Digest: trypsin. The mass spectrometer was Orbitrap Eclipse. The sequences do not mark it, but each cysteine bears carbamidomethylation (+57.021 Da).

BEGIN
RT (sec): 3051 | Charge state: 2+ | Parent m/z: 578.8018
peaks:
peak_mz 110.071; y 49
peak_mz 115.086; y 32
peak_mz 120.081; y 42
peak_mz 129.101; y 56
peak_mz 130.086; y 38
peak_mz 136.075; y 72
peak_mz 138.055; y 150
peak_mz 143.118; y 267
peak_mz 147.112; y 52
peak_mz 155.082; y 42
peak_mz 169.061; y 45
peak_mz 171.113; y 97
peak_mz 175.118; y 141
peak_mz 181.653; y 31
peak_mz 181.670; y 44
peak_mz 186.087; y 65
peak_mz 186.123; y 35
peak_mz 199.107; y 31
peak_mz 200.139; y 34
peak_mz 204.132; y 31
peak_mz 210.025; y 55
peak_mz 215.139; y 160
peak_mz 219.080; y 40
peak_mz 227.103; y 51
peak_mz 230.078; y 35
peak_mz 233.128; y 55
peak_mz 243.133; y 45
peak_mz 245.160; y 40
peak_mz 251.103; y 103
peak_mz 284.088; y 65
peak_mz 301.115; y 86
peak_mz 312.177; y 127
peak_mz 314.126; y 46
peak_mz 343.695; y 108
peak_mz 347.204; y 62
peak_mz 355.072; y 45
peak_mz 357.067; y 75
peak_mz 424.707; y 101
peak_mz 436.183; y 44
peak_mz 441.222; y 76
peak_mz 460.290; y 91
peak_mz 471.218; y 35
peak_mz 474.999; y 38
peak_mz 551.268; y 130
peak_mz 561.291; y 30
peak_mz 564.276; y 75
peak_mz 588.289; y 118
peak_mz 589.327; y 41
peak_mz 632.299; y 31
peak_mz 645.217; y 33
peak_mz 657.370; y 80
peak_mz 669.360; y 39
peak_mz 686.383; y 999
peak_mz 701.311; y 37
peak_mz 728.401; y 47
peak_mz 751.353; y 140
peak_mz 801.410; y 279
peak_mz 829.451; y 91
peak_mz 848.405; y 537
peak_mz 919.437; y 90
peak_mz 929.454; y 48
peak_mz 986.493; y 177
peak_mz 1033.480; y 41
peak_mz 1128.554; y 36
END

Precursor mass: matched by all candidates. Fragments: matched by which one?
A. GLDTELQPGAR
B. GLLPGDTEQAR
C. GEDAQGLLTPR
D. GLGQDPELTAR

Option D: GLGQDPELTAR.

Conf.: near certain
Identified fragments: 143.118 = a2+, 171.113 = b2+, 175.118 = y1+, 186.087 = int. GQ, 199.107 = int. PE-CO, 200.139 = a3+, 215.139 = int. LT, 227.103 = int. PE, 243.133 = int. EL, 301.115 = int. GQD, 343.695 = y6++, 347.204 = y3+, 460.290 = y4+, 471.218 = b5+, 589.327 = y5+, 669.360 = y6-NH3+, 686.383 = y6+, 801.410 = y7+, 929.454 = y8+, 986.493 = y9+